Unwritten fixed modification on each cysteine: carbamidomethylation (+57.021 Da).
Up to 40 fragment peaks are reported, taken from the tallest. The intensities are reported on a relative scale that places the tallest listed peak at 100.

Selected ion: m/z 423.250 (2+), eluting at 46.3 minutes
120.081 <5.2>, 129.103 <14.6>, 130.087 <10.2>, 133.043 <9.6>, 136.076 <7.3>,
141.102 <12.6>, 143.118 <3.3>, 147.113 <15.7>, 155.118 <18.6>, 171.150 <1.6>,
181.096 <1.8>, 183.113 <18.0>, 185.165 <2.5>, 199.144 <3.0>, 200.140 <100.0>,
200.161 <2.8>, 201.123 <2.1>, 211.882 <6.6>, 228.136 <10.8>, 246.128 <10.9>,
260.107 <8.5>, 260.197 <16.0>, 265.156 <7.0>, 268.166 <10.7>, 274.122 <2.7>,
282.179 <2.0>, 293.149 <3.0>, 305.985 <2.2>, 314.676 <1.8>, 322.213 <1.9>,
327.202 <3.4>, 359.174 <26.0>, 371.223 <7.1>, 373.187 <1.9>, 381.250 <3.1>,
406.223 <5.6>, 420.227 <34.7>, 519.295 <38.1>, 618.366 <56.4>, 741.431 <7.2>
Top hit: NIVVCIK
How sure: likely
Could also be: NIVVCLK (unlikely)
The sequence fits with Ile and with Leu.
Measured neutral mass: 844.485 Da
Fragment annotation for the first candidate:
* 129.103 = y1-18
* 130.087 = y1-17
* 133.043 = Imm-C(cam)
* 147.113 = y1
* 171.150 = int. VV-28
* 199.144 = int. VV
* 200.140 = a2
* 228.136 = b2
* 246.128 = int. CI-28
* 260.107 = int. VC
* 260.197 = y2
* 274.122 = int. CI
* 327.202 = b3
* 359.174 = int. VVC
* 373.187 = int. VCI
* 420.227 = y3
* 519.295 = y4
* 618.366 = y5

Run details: In terms of species, the sample is from Clostridioides difficile 630. Proteolytic enzyme: trypsin. MS/MS on Q Exactive HF, fragmentation by HCD.